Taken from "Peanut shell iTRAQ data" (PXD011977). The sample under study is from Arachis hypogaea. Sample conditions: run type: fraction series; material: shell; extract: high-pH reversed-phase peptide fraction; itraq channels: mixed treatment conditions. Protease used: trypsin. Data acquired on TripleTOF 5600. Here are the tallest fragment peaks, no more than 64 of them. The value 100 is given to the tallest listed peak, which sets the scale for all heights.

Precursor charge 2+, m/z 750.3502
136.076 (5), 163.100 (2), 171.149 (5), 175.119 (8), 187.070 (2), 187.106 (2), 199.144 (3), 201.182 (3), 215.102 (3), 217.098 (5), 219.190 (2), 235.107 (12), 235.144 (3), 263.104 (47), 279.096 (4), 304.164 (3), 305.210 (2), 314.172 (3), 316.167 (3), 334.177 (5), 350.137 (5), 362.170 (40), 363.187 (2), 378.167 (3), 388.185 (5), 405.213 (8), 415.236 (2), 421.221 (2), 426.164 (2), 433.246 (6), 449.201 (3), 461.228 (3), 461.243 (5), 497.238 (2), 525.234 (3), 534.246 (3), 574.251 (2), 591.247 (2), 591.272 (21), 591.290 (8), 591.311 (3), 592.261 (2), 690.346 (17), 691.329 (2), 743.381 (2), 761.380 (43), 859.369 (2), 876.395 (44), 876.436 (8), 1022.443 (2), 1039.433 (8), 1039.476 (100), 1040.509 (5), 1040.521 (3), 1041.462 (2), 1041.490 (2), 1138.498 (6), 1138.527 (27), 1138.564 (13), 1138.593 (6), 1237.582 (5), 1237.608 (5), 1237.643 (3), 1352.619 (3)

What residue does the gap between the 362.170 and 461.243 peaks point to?
The residue mass of valine (V) is 99.068, which matches the gap of 99.073.

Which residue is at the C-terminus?
Arginine (R).

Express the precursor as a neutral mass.
Evaluating 2 × (m/z − 1.00728) gives 1498.686 Da.

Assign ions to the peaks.
y1 at 175.119 | y2 at 304.164 | y3 at 405.213 | y4 at 534.246 | y5 at 591.272 | y6 at 690.346 | y7 at 761.380 | y8 at 876.395 | y9 at 1039.476 | y10 at 1138.527 | y11 at 1237.608 | y12 at 1352.619 | b2 at 263.104 | b3 at 362.170 | b4 at 461.243 | y3-NH3 at 388.185 | y5-NH3 at 574.251 | y7-H2O at 743.381 | y8-NH3 at 859.369 | y9-NH3 at 1022.443 | a2 at 235.107 | a3 at 334.177 | a4 at 433.246 | VV-CO internal at 171.149 | DA internal at 187.070 | DV-CO internal at 187.106 | VV internal at 199.144 | DV internal at 215.102 | YD internal at 279.096 | DVV internal at 314.172 | YDA internal at 350.137 | VYD internal at 378.167 | VYDA internal at 449.201 | immonium Y at 136.076

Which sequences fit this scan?
FDVVYDAVGETER
Match confidence: 99%

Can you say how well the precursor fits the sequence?
Error -5.4 ppm vs. calculated m/z 750.3543.

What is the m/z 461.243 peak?
The annotation at m/z 461.243 is b4, which stands for the first 4 residues (FDVV), charge 1+.

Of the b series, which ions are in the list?
b2, b3 and b4.

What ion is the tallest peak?
m/z: 1039.476 | Ion: y9 | Description: the last 9 residues (YDAVGETER), charge 1+